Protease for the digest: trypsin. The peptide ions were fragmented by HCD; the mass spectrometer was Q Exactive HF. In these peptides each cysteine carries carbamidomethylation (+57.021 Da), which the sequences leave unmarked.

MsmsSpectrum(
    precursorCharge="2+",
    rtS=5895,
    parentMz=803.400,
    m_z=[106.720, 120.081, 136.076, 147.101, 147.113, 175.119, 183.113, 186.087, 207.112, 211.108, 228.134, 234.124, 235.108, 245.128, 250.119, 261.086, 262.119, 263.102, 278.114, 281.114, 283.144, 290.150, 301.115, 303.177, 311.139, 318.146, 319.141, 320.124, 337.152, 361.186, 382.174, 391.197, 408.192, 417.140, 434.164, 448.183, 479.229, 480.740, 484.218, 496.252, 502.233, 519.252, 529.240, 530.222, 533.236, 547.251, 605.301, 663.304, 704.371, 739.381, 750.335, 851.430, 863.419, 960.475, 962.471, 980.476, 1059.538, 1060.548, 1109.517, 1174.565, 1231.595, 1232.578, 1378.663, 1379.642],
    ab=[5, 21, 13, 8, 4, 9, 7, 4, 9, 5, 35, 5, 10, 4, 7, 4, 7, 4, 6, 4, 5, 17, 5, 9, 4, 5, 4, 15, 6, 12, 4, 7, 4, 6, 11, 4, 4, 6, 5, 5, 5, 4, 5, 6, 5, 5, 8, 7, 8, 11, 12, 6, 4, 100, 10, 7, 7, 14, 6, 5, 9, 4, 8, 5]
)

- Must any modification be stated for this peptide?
  The answer is no.

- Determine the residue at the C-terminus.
  It is arginine (R).

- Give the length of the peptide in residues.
  Residues: 15.

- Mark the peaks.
  120.081 [imm F] | 175.119 [y1] | 211.108 [b2-17] | 228.134 [b2] | 234.124 [internal NF-28] | 262.119 [internal NF] | 303.177 [y2] | 319.141 [internal NFG] | 320.124 [internal FGD] | 434.164 [internal NFGD] | 480.740 [y9^2+] | 519.252 [y4] | 529.240 [b5-18] | 530.222 [b5-17] | 547.251 [b5] | 663.304 [y6] | 750.335 [y7] | 863.419 [y8] | 960.475 [y9] | 1059.538 [y10] | 1174.565 [b12] | 1231.595 [y12] | 1378.663 [y13]

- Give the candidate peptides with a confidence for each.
  INFGDVPLSGSSEQR (very strong)